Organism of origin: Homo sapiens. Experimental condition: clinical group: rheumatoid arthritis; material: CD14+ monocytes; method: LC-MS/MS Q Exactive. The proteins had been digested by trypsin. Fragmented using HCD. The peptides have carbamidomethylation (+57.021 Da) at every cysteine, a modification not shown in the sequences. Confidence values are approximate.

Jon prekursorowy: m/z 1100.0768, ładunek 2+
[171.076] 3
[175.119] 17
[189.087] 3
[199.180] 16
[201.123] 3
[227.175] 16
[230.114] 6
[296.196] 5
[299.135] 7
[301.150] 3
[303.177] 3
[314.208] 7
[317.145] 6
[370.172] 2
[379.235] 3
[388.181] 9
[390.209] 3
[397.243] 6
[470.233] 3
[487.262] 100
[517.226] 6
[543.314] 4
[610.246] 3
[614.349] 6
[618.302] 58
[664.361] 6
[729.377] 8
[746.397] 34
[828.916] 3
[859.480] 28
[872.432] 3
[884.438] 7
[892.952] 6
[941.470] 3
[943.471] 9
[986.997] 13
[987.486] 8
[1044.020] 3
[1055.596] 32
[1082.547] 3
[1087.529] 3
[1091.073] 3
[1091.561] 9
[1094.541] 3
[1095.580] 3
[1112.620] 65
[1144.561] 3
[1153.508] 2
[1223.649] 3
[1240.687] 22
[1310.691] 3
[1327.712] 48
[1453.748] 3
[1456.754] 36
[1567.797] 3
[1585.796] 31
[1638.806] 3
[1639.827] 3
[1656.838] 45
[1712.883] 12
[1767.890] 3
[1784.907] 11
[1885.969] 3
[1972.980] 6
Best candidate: LLSTQAEESQGPVLKMPSQR (confident, 99%)
Modifications: none
Chemical formula: C93H159N27O32S
Error: +1.1 ppm
Protein's organism: Homo sapiens
Neutral mass: 2198.139 Da
Ions assigned: 487.262 y4, 1112.620 y10, 618.302 y5, 1327.712 y12, 1656.838 y15, 1456.754 y13, 746.397 y6, 1055.596 y9, 1585.796 y14, 859.480 y7, 1240.687 y11, 175.119 y1, 199.180 a2, 227.175 b2, 986.997 y18 2+, 1712.883 b16, 1784.907 y16, 388.181 int STQA, 943.471 y17 2+, 1091.561 precursor-NH3 2+, 729.377 y6-NH3, 314.208 b3, 884.438 y16-NH3 2+, 299.135 int STQ-H2O, 614.349 b6, 317.145 int STQ, 1972.980 y18, 397.243 b4-H2O, 230.114 int TQ, 892.952 y16 2+, 664.361 y12 2+, 296.196 b3-H2O, 543.314 b5, 872.432 b8, 1310.691 y12-NH3, 390.209 y3, 1223.649 y11-NH3, 1639.827 y15-NH3, 1144.561 b11, 1453.748 b14, 1091.073 precursor-H2O 2+, 301.150 int TQA, 303.177 y2, 828.916 y15 2+, 470.233 y4-NH3, 201.123 int LS, 1567.797 y14-H2O, 1638.806 y15-H2O, 1087.529 b10, 171.076 int ST-H2O, 189.087 int ST, 370.172 int SQGP